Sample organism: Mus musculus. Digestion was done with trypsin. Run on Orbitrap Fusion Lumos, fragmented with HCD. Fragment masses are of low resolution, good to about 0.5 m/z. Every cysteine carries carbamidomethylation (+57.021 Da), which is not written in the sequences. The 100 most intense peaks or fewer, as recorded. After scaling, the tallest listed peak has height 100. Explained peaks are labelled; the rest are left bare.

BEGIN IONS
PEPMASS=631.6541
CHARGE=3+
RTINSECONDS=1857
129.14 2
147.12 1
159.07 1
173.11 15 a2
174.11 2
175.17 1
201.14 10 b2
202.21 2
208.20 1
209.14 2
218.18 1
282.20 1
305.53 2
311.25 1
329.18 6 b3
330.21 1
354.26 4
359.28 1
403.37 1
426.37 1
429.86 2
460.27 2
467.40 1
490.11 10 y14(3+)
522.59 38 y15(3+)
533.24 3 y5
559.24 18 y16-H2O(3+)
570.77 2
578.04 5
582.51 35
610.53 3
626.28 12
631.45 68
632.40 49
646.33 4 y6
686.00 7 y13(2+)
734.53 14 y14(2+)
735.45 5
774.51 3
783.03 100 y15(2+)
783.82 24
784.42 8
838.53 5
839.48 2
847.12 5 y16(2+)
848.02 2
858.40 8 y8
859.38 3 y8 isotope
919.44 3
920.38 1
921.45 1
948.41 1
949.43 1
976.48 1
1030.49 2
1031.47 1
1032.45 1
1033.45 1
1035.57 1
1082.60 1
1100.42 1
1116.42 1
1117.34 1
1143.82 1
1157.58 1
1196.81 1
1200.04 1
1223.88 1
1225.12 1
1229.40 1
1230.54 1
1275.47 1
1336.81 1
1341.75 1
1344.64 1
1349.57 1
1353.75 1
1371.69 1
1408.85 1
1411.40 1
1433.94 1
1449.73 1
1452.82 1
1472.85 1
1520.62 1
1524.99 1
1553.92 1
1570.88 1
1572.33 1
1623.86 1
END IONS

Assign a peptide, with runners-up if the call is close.
1. SLQPPPGRSDPDLSSSPR (confidence 99%)

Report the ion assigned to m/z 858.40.
That peak, m/z 858.40, is y8: the last 8 residues (PDLSSSPR), charge 1+.

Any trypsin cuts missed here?
The peptide has 1, after R8.

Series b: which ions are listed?
b2 and b3.

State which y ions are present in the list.
y5, y6, y8, y13, y14, y15 and y16.